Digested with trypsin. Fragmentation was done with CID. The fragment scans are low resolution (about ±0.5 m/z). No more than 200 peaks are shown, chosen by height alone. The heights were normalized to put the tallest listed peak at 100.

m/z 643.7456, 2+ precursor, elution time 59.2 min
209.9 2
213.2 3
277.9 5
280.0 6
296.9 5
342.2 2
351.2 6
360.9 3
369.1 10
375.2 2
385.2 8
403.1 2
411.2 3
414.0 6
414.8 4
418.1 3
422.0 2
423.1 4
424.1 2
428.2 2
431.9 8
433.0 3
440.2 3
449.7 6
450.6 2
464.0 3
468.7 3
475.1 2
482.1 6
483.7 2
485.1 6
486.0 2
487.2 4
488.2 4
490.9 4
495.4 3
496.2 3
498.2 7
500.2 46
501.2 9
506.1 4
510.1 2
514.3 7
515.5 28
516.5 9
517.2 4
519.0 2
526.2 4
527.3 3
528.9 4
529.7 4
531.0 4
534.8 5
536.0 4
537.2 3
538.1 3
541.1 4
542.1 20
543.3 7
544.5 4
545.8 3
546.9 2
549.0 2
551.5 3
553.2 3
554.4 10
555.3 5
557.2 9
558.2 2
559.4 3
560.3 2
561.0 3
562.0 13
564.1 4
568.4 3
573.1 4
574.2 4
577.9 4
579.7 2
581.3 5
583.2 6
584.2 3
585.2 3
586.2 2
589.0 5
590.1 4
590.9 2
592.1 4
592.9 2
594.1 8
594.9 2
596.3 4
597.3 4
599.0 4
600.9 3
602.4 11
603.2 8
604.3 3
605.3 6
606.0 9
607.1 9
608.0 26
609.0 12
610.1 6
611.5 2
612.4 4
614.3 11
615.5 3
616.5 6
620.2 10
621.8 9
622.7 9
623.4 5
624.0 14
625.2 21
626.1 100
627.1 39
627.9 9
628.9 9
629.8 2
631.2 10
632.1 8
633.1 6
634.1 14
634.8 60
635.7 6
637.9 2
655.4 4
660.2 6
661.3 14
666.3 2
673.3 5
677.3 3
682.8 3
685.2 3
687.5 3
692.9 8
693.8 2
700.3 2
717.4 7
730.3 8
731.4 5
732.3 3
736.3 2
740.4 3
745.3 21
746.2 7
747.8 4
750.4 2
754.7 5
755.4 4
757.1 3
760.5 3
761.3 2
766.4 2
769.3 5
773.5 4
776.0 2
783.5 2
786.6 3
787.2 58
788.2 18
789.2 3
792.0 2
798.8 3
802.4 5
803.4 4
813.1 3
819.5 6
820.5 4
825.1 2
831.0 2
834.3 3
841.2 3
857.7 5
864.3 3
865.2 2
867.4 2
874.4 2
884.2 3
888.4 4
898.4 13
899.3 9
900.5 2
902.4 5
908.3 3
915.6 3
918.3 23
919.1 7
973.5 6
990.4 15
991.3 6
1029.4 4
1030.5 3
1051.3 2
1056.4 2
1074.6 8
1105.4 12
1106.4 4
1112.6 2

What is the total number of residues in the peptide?
Peptide length = 13 residues.

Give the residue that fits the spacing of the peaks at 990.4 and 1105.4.
With a residue mass of 115.0, aspartate (D) matches the gap of 115.0.

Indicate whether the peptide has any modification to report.
Modifications to report: none.

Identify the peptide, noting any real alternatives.
EAPAMGGMGGMDY (confidence 99%)

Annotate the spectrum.
369.1  b4
428.2  y3
485.1  y4
486.0  y4 13C
500.2  b5
501.2  b5 13C
542.1  y5
543.3  y5 13C
557.2  b6
558.2  b6 13C
614.3  b7
615.5  b7 13C
634.8  prec-H2O²⁺
730.3  y7
731.4  y7 13C
745.3  b8
746.2  b8 13C
787.2  y8
788.2  y8 13C
918.3  y9
919.1  y9 13C
990.4  b11
991.3  b11 13C
1105.4  b12
1106.4  b12 13C

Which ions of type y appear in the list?
y3, y4, y5, y7, y8 and y9.